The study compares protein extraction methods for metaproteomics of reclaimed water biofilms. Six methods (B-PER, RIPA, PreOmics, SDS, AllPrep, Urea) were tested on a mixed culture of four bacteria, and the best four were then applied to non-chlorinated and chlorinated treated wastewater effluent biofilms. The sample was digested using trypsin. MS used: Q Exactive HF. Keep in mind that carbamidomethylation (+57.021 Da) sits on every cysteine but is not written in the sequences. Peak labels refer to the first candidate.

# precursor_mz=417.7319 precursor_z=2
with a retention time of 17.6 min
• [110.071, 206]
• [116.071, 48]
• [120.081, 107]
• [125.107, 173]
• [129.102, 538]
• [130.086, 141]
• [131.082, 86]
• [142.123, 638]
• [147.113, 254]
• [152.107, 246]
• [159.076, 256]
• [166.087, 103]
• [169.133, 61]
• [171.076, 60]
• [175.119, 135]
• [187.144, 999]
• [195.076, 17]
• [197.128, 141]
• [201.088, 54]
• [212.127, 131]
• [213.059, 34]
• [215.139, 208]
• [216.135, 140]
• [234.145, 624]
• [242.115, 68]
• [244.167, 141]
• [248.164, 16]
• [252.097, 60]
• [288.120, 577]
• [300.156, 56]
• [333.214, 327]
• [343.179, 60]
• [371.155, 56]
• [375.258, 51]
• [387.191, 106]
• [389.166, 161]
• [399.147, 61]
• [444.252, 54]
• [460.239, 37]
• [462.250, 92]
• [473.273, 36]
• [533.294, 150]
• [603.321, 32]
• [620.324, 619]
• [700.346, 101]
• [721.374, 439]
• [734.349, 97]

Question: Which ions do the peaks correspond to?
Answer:
| m/z | ion |
|---|---|
| 147.113 | y1+ |
| 234.145 | y2+ |
| 333.214 | y3+ |
| 462.250 | y4+ |
| 533.294 | y5+ |
| 620.324 | y6+ |
| 721.374 | y7+ |
| 215.139 | b2+ |
| 129.102 | y1-H2O+ |
| 130.086 | y1-NH3+ |
| 216.135 | y2-H2O+ |
| 197.128 | b2-H2O+ |
| 187.144 | a2+ |
| 131.082 | int. SA-CO |
| 159.076 | int. SA |
| 201.088 | int. AE |
| 288.120 | int. SAE |
| 300.156 | int. AEV |
| 389.166 | int. TSAE |

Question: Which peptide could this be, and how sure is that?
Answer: LTSAEVSK - 0.99